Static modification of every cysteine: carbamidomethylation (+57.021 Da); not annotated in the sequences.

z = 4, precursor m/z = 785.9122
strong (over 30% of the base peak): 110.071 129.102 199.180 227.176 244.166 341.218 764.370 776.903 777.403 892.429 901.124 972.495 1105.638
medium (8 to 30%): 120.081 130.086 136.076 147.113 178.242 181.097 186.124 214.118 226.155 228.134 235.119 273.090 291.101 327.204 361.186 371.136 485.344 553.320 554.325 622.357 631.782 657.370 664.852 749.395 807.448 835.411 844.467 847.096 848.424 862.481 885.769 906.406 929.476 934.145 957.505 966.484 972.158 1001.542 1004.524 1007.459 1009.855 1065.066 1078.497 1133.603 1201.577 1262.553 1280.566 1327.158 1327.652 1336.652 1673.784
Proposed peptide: ILNVFCQHGASTSILADAHPHIGTDKLPK 90%
Modified residues: only the fixed ones | Calculated monoisotopic mass: 3139.6237 Da | Error: -1.3 ppm | Explained intensity: 55% | Backbone bonds with an ion: 11 of 28 | Residues the ladder does not order: F5-Q7, G9-D17, A18-H19, P20-D25, K26-L27
Peak labels: 244.166 y2, 199.180 a2, 1105.638 y10, 129.102 y1-H2O, 227.176 b2, 972.495 y27+++ 13C, 341.218 b3, 110.071 immonium H, 901.124 y25+++, 186.124 int NV-CO, 226.155 y2-H2O, 147.113 y1, 972.158 y27+++, 1009.855 y28+++, 1065.066 y21++, 485.344 y4, 657.370 y12++, 228.134 int LN, 1133.603 y22++, 934.145 y26+++, 553.320 y10++, 214.118 int NV, 130.086 y1-NH3, 120.081 immonium F, 327.204 int LNV, 235.119 int HP, 361.186 int NVF, 848.424 b16-NH3++

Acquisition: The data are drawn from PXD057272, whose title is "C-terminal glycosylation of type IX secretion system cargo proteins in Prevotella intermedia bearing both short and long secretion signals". Sample from Prevotella intermedia ATCC 25611 = DSM 20706. Sample details: strain: ATCC 25611; medium: brain-heart infusion and tryptic soy broth with hemin, vitamin K and cysteine; time: 24 h growth. Proteins were cut into peptides with trypsin. Data acquired on Orbitrap Fusion Lumos.